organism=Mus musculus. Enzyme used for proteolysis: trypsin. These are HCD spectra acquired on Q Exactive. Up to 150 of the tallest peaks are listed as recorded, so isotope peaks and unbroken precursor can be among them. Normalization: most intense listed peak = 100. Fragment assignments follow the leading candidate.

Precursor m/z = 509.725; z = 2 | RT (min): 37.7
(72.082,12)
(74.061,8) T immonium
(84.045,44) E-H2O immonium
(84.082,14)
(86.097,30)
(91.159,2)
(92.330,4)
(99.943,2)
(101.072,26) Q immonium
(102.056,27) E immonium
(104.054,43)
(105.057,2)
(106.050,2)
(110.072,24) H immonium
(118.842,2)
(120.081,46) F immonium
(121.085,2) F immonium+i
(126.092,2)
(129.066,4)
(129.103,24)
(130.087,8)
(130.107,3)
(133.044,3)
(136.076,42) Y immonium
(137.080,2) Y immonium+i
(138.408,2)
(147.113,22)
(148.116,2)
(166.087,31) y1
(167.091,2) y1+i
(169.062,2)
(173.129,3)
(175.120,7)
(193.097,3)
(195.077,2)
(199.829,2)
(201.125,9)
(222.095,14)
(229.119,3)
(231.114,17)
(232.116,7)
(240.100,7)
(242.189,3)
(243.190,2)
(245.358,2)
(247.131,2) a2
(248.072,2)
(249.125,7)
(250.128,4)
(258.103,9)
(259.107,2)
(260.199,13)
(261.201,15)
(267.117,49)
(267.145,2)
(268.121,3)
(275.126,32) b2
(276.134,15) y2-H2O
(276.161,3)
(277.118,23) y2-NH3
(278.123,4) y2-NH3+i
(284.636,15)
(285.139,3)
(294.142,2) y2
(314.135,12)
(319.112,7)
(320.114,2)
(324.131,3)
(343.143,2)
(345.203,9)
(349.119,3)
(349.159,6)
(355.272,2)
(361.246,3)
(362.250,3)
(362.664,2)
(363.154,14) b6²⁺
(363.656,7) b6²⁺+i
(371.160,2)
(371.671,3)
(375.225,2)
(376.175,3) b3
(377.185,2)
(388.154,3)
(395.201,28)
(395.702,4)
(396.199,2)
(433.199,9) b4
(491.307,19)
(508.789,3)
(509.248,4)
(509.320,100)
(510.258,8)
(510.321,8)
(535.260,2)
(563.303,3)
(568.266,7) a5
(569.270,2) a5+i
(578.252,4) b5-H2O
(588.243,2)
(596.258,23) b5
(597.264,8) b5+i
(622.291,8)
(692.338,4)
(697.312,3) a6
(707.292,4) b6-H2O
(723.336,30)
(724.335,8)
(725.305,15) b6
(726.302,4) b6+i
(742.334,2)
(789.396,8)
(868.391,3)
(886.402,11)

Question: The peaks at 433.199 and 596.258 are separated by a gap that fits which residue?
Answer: Difference 163.059, in line with tyrosine (Y) (residue mass 163.063).

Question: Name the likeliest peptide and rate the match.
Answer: HHTGYEQF
Assignment confidence: 0.99

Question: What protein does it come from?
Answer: Lysosome-associated membrane glycoprotein 2 (Lamp2, P17047), residues 408 to 415.